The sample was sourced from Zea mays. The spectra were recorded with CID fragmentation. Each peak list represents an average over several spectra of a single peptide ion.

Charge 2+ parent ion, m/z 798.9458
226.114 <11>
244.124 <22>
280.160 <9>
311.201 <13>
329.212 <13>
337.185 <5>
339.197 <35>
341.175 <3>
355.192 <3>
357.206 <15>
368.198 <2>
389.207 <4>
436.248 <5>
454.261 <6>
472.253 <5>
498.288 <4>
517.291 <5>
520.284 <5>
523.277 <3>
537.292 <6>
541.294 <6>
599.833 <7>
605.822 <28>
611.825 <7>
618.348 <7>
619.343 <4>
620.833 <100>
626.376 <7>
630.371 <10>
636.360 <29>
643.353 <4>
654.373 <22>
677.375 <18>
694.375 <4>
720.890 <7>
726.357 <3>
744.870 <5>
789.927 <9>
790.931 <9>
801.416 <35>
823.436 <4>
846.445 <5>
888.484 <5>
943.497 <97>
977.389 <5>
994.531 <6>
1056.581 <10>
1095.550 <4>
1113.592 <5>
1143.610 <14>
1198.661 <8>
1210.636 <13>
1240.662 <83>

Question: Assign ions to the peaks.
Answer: 517.291 y5+; 630.371 y6+ +I; 846.445 y8+ +TD; 943.497 y9+ +P; 472.253 y9++; 1056.581 y10+ +L; 1143.610 y11+ +S; 1240.662 y12+ +P; 620.833 y12++; 677.375 y13++ +L; 720.890 y14++ +S; 244.124 b3+ +GVS; 357.206 b4+ +L; 454.261 b5+ +P; 541.294 b6+ +S; 654.373 b7+ +L; 520.284 y10-NH3++; 611.825 y12-H2O++; 226.114 b3-H2O+; 339.197 b4-H2O+; 436.248 b5-H2O+; 523.277 b6-H2O+; 636.360 b7-H2O+; 329.212 a4+; 626.376 a7+; 789.927 precursor-H2O++

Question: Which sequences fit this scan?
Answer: GVSLPSLPTDIVEAAK
Probability correct: 0.99

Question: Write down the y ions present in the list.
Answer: y5, y6, y8, y9, y10, y11, y12, y13 and y14.

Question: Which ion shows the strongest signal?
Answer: The ion at m/z 620.833 is y12++, corresponding to the last 12 residues (PSLPTDIVEAAK), charge 2+.

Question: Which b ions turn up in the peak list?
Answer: b3, b4, b5, b6 and b7.